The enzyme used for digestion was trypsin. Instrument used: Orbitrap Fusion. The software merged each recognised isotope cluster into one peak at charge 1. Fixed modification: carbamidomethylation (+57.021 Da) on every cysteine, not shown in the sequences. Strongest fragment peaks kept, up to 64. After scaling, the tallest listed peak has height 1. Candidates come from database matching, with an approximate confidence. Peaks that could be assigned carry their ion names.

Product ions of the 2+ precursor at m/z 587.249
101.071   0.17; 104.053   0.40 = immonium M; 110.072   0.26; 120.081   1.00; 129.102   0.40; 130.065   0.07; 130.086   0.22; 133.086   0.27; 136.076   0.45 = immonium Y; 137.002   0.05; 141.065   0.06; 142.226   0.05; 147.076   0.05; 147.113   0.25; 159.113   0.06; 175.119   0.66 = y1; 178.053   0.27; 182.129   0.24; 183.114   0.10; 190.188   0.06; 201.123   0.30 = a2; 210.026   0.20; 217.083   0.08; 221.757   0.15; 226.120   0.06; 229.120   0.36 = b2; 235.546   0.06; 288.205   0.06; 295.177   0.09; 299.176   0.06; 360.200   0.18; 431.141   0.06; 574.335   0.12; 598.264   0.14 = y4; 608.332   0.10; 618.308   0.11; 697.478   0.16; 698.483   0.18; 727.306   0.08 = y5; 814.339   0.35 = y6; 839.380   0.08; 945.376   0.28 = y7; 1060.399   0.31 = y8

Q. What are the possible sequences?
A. IDMSEYMER (99%)

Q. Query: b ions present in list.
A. b2.

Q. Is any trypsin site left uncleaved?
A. It has none.

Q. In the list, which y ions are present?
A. y1, y4, y5, y6, y7 and y8.